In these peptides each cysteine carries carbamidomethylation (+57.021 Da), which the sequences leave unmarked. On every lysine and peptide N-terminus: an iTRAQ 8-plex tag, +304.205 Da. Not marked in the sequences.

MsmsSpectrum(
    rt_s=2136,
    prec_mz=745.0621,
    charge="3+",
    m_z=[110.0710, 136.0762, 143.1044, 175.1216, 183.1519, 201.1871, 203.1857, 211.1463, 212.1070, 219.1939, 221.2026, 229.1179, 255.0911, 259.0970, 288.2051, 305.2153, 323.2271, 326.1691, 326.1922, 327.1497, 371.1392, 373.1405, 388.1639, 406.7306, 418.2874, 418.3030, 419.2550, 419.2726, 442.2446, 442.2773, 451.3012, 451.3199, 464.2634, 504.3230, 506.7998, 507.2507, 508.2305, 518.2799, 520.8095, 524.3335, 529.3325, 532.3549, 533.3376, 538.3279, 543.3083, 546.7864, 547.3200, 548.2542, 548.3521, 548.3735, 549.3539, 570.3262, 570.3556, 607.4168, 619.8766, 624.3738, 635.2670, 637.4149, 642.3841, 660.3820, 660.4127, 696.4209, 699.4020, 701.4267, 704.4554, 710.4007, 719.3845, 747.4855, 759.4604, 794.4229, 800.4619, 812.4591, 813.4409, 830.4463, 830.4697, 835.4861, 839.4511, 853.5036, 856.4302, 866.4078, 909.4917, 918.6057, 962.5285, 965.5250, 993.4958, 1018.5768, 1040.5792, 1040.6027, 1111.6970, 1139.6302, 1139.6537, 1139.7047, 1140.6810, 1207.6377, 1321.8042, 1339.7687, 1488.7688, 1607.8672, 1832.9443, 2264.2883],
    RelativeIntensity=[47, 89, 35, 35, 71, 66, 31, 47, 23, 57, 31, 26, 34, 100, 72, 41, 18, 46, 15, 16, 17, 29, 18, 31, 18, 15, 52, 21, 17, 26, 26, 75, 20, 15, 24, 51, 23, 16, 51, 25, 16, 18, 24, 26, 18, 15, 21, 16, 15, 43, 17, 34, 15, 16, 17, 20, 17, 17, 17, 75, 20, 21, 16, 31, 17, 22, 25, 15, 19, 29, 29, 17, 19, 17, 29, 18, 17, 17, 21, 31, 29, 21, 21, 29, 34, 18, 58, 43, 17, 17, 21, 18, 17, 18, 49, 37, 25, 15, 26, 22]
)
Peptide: HTVTSPLVVTMQQPLDY
Posterior probability: 0.99
Mods: only the fixed ones; Theoretical neutral mass: 2232.1767 Da; Precursor error: -5.5 ppm; Intensity explained: 24%; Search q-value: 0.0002
What each peak is:
* 136.0762 = Imm-Y
* 507.2507 = y4+
* 520.8095 = b7++
* 1321.8042 = b10-H2O+
* 110.0710 = Imm-H
* 326.1691 = internal-PLD
* 1040.6027 = b7+
* 305.2153 = cleaved tag
* 1339.7687 = b10+
* 406.7306 = b5-H2O++
* 909.4917 = b6-H2O+
* 830.4697 = b5+
* 442.2773 = b1+
* 1139.6537 = b8+
* 464.2634 = b6++
* 624.3738 = b3-H2O+
* 388.1639 = internal-MQQ
* 642.3841 = b3+
* 812.4591 = b5-H2O+
* 619.8766 = b9++

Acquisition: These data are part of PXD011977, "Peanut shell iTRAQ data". Taxonomy: Arachis hypogaea. The sample: run type: fraction series; material: shell; extract: high-pH reversed-phase peptide fraction; itraq channels: mixed treatment conditions. The protease used was trypsin. Run on TripleTOF 5600.